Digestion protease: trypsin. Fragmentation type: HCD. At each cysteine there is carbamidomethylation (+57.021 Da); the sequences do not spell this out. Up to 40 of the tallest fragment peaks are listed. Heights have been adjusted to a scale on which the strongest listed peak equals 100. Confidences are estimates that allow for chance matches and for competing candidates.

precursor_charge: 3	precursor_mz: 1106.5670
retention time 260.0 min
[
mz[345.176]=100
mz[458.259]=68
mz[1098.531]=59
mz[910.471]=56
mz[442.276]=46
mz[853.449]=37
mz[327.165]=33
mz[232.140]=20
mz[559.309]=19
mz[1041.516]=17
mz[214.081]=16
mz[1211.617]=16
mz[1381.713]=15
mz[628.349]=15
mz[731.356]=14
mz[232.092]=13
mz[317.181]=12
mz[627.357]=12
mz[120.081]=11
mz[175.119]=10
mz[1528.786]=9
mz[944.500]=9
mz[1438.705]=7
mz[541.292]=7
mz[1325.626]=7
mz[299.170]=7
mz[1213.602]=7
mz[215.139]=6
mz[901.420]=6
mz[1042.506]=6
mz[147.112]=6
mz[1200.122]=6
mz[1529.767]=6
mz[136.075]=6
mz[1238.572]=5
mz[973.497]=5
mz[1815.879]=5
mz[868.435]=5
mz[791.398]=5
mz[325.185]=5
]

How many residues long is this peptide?
32 residues long.

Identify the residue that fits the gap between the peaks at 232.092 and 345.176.
The observed gap, 113.084, agrees with the residue mass of leucine or isoleucine (L/I), 113.084.

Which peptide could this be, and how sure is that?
{"(carb)-STLITDGSTPINLFNTAFGLLGMGPEGQPLGR": "99%"}

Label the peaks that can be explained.
y1 at 175.119 | y2 at 232.140 | y4 at 442.276 | y6 at 627.357 | y8 at 853.449 | y9 at 910.471 | y10 at 1041.516 | y11 at 1098.531 | y12 at 1211.617 | y14 at 1381.713 | y15 at 1528.786 | y23²⁺ at 1200.122 | b2 at 232.092 | b3 at 345.176 | b4 at 458.259 | b5 at 559.309 | b7 at 731.356 | b2-H2O at 214.081 | b3-H2O at 327.165 | b5-H2O at 541.292 | b9-H2O at 901.420 | a3 at 317.181 | int(TL) at 215.139 | int(PIN) at 325.185 | imm F at 120.081

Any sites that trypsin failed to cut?
The peptide contains none.